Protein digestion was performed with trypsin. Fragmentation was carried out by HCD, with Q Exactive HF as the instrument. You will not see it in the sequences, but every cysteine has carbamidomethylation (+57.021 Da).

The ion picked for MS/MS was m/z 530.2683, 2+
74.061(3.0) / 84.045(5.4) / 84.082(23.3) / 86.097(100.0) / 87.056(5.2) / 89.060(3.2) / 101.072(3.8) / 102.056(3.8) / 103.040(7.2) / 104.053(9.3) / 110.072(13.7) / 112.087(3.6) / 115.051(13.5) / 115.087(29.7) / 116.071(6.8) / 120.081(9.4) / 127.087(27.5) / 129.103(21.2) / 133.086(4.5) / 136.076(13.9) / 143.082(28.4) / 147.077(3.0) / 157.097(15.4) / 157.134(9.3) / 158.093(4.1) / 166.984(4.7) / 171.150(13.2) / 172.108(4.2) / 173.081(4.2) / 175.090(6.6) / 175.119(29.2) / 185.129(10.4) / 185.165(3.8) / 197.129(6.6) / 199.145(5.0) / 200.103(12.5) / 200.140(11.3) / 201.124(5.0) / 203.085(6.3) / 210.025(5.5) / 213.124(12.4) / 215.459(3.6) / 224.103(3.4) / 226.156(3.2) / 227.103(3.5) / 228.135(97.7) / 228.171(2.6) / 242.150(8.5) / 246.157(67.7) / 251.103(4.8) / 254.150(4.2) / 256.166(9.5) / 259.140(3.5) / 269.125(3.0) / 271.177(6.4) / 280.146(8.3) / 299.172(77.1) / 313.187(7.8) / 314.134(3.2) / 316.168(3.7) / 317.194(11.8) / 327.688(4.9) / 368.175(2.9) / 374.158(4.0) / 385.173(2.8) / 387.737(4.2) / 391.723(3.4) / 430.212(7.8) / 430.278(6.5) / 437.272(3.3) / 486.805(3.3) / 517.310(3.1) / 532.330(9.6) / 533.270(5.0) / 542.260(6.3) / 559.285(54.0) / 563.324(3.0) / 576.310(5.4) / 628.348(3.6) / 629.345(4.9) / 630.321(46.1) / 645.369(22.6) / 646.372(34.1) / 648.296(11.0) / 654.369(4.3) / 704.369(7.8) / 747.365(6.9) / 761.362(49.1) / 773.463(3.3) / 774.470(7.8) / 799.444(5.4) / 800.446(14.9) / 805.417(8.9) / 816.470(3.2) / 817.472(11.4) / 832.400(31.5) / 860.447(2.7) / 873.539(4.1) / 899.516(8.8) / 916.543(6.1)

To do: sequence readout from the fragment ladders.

Neutral precursor mass: 1058.522 Da, from m/z 530.2683 at charge 2+.

The y-ion series, read from the C-terminus, with a start of 19.018 (water plus a proton):
y1 175.119: +156.101 = R
y2 246.157: +71.038 = A
y(n) 559.285: +313.128 = an unresolved gap
y(n) 630.321: +71.036 = A
y(n) 761.362: +131.041 = M
y(n) 832.400: +71.038 = A
Between the last y ion and the whole peptide (MH+): 227.13 = possibly A + R, or L/I + N, or Q + V (order not shown)

b ions in order from the N-terminus, measured from a proton (1.007):
b(n) 115.051: +114.044 = perhaps N, or G + G
b(n) 228.135: +113.084 = L/I
b(n) 299.172: +71.037 = A
b(n) 430.212: +131.040 = M

From these steps alone: [114.044 Da]LAMA[313.128 Da]AR. L = Leu or Ile.

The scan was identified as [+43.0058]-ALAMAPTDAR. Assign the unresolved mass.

Gap 114.044 -> [+43.0058]-A (114.043)
Gap 313.128 -> PTD (313.127)
Calculated mass 1058.518 Da; observed 1058.522 Da.

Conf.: 85%
Ion assignments:
74.06: T immonium
86.10: L/I immonium
87.06: a1
104.05: M immonium
112.09: R-17 immonium
115.05: b1
157.13: internal-LA-28
158.09: y1-17
175.09: internal-AM-28
175.12: y1
185.13: internal-LA
200.14: a2
203.09: internal-AM
228.14: b2
246.16: y2
271.18: a3
280.15: y5(2+)
299.17: b3
314.13: internal-PTD
316.17: internal-LAM
385.17: internal-APTD
430.21: b4
542.26: y5-17
559.29: y5
630.32: y6
761.36: y7
832.40: y8